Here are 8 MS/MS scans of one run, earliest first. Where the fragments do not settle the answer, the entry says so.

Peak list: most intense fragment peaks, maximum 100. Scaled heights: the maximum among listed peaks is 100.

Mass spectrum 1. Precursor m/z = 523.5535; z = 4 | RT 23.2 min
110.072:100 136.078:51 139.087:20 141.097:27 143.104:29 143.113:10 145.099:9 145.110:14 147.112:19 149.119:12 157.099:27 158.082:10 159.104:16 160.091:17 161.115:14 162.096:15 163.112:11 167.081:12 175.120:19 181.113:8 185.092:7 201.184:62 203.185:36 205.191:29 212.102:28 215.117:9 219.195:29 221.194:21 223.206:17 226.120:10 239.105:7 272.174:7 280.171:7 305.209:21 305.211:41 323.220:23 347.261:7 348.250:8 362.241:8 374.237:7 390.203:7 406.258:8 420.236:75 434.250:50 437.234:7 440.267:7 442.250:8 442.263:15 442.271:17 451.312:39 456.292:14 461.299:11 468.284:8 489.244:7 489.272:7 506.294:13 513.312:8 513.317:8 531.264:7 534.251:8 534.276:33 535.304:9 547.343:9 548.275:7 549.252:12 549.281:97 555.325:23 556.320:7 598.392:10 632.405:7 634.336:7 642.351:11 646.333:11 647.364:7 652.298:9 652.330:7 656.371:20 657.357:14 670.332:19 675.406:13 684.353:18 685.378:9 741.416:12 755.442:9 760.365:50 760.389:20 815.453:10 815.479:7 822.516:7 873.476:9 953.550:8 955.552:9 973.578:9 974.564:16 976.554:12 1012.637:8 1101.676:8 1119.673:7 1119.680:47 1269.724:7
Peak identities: 175.120: y1 | 822.516: y4 | 1119.680: y7 | 434.250: b1 | 549.281: b2 | 646.333: b3 | 760.389: b4 | 873.476: b5 | 1269.724: b9 | 1101.676: y7-H2O | 531.264: b2-H2O | 406.258: a1
Putative IDs:
1. (+304.21)-EDPNLVPSITNK(+304.21)R (confidence 0.99)

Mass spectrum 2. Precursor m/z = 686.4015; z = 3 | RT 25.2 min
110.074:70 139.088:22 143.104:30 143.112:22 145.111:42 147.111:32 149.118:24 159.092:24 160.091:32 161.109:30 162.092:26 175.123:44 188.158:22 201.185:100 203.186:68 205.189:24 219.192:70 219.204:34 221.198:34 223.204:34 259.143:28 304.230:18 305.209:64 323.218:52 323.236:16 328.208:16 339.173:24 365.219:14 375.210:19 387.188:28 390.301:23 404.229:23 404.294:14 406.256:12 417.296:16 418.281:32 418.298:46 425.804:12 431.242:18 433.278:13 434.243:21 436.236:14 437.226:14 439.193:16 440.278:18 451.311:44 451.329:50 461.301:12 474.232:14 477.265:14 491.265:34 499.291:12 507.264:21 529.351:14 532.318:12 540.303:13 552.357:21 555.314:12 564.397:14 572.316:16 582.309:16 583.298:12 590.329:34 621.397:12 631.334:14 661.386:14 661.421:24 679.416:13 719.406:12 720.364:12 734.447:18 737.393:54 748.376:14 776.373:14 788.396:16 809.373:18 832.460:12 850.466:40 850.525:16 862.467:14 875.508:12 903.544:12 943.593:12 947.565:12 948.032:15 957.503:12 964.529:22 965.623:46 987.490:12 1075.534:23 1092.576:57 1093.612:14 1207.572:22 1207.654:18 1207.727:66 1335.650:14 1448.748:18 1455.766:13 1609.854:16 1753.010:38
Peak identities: 404.229: y3 | 491.265: y4 | 590.329: y5 | 737.393: y6 | 850.466: y7 | 964.529: y8 | 1092.576: y9 | 418.298: b1 | 425.804: b2(2+) | 965.623: b3 | 1207.727: b5 | 734.447: b7(2+) | 259.143: y2-NH3 | 474.232: y4-NH3 | 572.316: y5-H2O | 720.364: y6-NH3 | 832.460: y7-H2O | 1075.534: y9-NH3 | 417.296: b2-NH3(2+) | 390.301: a1
Putative IDs:
1. (+304.21)-LK(+304.21)DQNIFVSQTR (confidence 0.99)

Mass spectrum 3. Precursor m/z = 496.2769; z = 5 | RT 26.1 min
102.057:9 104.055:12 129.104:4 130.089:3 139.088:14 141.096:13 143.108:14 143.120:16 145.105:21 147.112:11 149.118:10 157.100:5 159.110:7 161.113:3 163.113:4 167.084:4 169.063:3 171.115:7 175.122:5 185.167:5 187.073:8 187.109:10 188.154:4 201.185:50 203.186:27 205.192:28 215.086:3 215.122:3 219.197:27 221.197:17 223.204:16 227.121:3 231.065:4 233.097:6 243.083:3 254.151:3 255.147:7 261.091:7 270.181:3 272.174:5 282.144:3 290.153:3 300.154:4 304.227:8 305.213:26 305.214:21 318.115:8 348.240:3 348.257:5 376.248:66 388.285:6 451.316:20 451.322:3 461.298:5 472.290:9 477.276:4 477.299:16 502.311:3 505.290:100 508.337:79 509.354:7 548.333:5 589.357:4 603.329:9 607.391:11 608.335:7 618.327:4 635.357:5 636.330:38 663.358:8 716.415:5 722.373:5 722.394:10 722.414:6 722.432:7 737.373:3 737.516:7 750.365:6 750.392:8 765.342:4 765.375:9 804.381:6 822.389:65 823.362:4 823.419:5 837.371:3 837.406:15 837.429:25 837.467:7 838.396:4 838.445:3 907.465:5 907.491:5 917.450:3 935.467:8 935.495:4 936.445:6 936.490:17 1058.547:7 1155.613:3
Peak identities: 451.316: y1 | 508.337: y2 | 722.432: y4 | 722.414: y8(2+) | 376.248: b1 | 505.290: b2 | 636.330: b3 | 765.375: b4 | 822.389: b5 | 804.381: b5-H2O | 348.257: a1 | 477.299: a2 | 608.335: a3 | 737.373: a4 | 270.181: GLV internal | 282.144: EGL-H2O internal | 300.154: EGL internal | 663.358: K(+304.21)DD internal | 722.394: SSK(+304.21)D internal | 750.392: SK(+304.21)DD internal | 305.213: tag ion
Putative IDs:
1. (+304.21)-AEMEGLVSSK(+304.21)DDVGK(+304.21) (confidence 0.99)

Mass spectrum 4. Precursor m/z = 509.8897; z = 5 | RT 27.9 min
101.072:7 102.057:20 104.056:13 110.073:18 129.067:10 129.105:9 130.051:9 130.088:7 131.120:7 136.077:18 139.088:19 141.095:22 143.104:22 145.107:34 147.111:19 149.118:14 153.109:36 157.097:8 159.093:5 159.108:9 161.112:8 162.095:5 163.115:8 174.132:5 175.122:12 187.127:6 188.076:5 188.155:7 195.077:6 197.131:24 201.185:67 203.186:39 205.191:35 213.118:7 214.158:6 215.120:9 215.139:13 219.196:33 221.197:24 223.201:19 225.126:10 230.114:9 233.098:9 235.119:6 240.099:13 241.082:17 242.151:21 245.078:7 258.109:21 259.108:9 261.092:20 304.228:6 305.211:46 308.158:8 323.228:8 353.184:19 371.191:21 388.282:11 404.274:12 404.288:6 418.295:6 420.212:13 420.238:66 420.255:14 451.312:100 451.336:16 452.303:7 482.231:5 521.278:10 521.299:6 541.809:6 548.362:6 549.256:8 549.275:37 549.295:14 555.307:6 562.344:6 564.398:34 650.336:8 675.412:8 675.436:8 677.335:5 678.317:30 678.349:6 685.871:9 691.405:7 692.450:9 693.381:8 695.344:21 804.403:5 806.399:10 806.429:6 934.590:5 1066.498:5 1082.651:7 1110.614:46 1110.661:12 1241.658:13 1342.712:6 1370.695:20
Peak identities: 451.312: y1 | 564.398: y2 | 692.450: y3 | 934.590: y5 | 420.238: b1 | 549.275: b2 | 678.317: b3 | 1110.614: b4 | 1241.658: b5 | 1370.695: b6 | 806.429: b8(2+) | 675.436: y3-NH3 | 677.335: b6-NH3(2+) | 521.278: a2 | 650.336: a3 | 371.191: EIQ internal | 693.381: EK(+304.21)M internal | 305.211: tag ion
Putative IDs:
1. (+304.21)-DEEK(+304.21)MEIQEIQLK(+304.21) (confidence 0.50)
2. (+304.21)-DEEK(+304.21)MELQEIQLK(+304.21) (confidence 0.50)

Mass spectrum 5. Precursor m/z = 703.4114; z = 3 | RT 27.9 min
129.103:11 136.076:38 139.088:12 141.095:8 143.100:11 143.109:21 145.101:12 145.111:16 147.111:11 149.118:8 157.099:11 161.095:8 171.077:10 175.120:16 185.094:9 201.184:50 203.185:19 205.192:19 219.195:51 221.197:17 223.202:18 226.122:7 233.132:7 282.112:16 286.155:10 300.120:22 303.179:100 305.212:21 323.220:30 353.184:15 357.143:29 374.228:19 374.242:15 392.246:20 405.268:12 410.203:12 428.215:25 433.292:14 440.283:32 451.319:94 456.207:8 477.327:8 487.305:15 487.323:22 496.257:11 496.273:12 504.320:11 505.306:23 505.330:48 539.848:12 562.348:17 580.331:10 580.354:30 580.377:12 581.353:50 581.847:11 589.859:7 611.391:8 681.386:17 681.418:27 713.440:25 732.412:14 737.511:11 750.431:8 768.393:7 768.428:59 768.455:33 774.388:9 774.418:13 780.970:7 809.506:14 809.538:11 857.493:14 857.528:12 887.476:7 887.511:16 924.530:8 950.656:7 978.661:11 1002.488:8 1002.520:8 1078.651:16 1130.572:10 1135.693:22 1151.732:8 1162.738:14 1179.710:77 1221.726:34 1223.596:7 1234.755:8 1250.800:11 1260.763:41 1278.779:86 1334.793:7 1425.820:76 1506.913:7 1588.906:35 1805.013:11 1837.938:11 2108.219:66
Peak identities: 175.120: y1 | 303.179: y2 | 774.418: y7 | 887.511: y8 | 1002.520: y9 | 1130.572: y10 | 737.511: b1 | 433.292: b2(2+) | 978.661: b3 | 1221.726: b5 | 1506.913: b8 | 286.155: y2-NH3 | 950.656: a3 | 305.212: tag ion
Putative IDs:
1. (+304.21)-K(+304.21)QLQDIATLADQR (confidence 0.90)

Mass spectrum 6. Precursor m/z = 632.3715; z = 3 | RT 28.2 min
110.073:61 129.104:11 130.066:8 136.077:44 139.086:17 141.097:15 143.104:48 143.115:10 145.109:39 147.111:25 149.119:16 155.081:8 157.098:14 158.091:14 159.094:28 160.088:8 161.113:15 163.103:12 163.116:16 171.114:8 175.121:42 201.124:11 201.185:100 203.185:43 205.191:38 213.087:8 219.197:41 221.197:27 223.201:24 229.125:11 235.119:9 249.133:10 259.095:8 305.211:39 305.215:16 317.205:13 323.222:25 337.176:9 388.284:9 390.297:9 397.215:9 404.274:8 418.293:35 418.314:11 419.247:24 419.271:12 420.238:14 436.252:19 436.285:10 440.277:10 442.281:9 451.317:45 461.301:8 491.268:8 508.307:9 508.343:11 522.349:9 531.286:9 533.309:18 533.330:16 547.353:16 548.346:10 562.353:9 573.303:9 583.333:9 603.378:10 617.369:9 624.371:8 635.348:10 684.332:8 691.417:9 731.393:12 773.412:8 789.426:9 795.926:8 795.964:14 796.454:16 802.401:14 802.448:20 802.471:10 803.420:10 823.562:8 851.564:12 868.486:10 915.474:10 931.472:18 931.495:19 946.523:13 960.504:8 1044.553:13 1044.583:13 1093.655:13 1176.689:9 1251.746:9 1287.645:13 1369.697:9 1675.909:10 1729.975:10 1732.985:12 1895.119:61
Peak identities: 175.121: y1 | 531.286: y4 | 731.393: y6 | 802.448: y7 | 931.495: y8 | 1044.583: y9 | 419.247: b1 | 851.564: b2 | 547.353: b4(2+) | 1251.746: b6 | 158.091: y1-NH3 | 617.369: b6-H2O(2+) | 795.964: b9-NH3(2+) | 823.562: a2 | 305.215: tag ion
Putative IDs:
1. (+304.21)-NK(+304.21)LEASIENLR (confidence 0.90)

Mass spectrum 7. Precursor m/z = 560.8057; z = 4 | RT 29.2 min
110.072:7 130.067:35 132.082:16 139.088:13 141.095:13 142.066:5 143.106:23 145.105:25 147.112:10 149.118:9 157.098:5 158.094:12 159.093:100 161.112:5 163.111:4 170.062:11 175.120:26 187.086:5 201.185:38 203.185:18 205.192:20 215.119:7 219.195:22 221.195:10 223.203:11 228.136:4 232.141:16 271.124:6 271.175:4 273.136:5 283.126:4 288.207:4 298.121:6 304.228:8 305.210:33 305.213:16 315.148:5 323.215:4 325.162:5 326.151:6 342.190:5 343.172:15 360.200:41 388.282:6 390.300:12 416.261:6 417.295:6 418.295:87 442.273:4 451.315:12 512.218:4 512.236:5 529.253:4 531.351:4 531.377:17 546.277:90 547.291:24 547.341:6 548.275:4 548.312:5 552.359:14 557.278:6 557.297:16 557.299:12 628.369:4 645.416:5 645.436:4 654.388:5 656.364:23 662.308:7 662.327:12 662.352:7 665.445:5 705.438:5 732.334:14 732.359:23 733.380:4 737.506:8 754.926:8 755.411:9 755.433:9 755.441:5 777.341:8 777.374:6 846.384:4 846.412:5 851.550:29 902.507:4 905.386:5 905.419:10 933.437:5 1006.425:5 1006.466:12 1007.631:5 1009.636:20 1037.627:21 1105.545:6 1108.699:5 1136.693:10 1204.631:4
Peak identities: 175.120: y1 | 232.141: y2 | 360.200: y3 | 546.277: y4 | 732.359: y5 | 846.412: y6 | 933.437: y7 | 418.295: b1 | 531.377: b2 | 645.416: b3 | 654.388: b6(2+) | 754.926: b8(2+) | 158.094: y1-NH3 | 342.190: y3-H2O | 343.172: y3-NH3 | 529.253: y4-NH3 | 390.300: a1 | 159.093: W immonium | 305.213: tag ion | 755.433: b8(2+) isotope
Putative IDs:
1. (+304.21)-IINK(+304.21)DDSNWWQGR (confidence 0.99)
Apparently also in the isolation window: (+304.21)-K(+304.21)NWVVTGADDMQIR (4+, m/z 561.06): 416.261: y3 | 662.327: y5 | 851.550: b2 | 905.419: y8 | 1006.466: y9

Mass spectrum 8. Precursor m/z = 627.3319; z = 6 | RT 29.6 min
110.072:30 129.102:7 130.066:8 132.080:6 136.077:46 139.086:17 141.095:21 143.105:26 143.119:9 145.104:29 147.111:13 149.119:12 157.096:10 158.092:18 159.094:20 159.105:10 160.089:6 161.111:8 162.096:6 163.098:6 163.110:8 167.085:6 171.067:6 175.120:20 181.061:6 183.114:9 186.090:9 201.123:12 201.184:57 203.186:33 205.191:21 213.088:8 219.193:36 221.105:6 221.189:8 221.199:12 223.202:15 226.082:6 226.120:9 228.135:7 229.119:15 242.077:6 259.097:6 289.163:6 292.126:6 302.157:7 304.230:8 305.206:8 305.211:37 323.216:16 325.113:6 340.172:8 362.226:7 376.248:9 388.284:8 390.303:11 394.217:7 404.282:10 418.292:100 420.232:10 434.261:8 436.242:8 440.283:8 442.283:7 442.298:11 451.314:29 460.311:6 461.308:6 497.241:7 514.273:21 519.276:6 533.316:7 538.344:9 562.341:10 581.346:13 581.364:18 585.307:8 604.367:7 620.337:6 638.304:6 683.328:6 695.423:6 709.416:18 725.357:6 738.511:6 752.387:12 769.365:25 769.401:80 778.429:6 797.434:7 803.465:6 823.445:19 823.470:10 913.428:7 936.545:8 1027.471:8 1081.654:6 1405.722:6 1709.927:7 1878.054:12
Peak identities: 175.120: y1 | 289.163: y3 | 514.273: y5 | 585.307: y6 | 769.401: y8 | 1709.927: y14 | 418.292: b1 | 581.364: b2 | 709.416: b3 | 823.470: b4 | 936.545: b5 | 158.092: y1-NH3 | 497.241: y5-NH3 | 390.303: a1 | 110.072: H immonium | 136.077: Y immonium | 305.211: tag ion
Putative IDs:
1. (+304.21)-IYQNIQDGSLDLNAAESGVQHK(+304.21)PSAPQGGR (confidence 0.90)

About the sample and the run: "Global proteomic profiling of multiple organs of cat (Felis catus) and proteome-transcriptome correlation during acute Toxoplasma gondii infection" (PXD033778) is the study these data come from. Taxon: Felis catus. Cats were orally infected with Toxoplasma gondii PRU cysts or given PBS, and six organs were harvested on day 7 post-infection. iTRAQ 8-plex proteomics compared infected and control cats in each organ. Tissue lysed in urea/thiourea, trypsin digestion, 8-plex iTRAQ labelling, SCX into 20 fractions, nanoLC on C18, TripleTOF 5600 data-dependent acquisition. enzyme=trypsin. The experiment used TripleTOF 5600 as its mass spectrometer.